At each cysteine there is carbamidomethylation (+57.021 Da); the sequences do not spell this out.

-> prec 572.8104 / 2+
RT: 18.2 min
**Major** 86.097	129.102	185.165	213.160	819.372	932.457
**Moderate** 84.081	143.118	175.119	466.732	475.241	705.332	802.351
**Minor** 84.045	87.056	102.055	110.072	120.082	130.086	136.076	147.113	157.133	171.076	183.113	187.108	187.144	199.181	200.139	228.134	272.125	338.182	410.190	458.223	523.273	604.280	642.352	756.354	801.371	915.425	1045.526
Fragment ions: {"y1": 175.119, "y2": 338.182, "y3": 475.241, "y4": 604.280, "y5": 705.332, "y6": 819.372, "y6^2": 410.190, "y7": 932.457, "y7^2": 466.732, "y8^2": 523.273, "b2": 213.160, "y6-NH3": 802.351, "y7-NH3": 915.425, "a2": 185.165, "internal IN-CO": 200.139, "internal IN": 228.134, "internal INTE": 458.223, "imm. E-H2O": 84.045, "imm. L/I": 86.097, "imm. N": 87.056, "imm. E": 102.055, "imm. H": 110.072, "imm. Y": 136.076}
Best match: VLINTEHYR
Confidence: 0.99
Modifications: none | Chemical formula: C51H81N15O15 | Calculated mass: 1143.6037 Da | Precursor mass error: +2.3 ppm | Explained intensity: 79% | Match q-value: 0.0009 | Protein's organism: Pseudoramibacter alactolyticus | Measured neutral mass: 1143.606 Da | Residues whose order the peaks leave open: none

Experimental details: The study covers Anaerostipes caccae and Pseudoramibacter alactolyticus. Mid-exponential cell pellets lysed by bead beating in deoxycholate/B-PER, TCA precipitation, reduction/alkylation, trypsin digestion, C18 tip cleanup; label-free nanoLC-MS/MS on Q Exactive, C18, positive mode, Top10 DDA. The sample: material: cells; time: mid-exponential phase. Digest: trypsin. Peptides were fragmented with HCD and the spectra were recorded on Q Exactive.